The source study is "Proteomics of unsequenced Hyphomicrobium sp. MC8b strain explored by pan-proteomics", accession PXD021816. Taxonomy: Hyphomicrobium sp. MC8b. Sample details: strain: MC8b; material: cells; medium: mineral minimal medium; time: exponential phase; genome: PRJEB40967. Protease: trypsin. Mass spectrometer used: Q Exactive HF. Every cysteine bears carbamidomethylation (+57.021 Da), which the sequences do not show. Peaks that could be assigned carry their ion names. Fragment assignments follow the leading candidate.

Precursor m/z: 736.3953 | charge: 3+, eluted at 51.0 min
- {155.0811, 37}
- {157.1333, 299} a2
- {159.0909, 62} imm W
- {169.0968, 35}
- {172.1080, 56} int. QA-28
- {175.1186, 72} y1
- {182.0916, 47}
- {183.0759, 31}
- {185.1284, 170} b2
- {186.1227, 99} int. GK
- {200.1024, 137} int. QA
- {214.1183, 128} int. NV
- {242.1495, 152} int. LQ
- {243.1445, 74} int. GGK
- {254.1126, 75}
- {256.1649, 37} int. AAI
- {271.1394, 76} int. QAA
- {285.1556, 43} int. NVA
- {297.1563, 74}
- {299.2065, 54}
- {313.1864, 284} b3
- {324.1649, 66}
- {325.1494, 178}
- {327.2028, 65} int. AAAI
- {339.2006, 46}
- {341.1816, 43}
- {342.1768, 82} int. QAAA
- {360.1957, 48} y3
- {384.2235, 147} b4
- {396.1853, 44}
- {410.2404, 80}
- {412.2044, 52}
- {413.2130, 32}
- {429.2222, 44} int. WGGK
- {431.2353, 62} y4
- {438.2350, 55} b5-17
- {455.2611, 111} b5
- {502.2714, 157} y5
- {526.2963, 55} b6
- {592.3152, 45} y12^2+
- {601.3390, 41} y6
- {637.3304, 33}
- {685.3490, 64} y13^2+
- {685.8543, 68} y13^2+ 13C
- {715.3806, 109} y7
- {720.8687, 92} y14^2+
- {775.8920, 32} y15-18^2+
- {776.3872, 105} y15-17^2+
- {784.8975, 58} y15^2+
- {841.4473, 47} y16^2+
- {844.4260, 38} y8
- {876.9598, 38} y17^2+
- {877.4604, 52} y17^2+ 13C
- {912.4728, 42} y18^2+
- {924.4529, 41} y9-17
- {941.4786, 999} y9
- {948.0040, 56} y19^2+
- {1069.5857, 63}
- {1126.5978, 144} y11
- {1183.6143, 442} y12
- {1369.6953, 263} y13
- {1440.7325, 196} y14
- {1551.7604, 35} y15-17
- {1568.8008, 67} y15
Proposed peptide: ALQAAAIQAWGGKPENVAAGQR 99%
Theoretical neutral mass: 2206.1607 Da
Error: +1.5 ppm
Matched intensity: 85%
Backbone bonds with an ion: 18 of 21
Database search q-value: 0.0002
Order not shown by the fragments: A1-L2, G12-K13, G20-Q21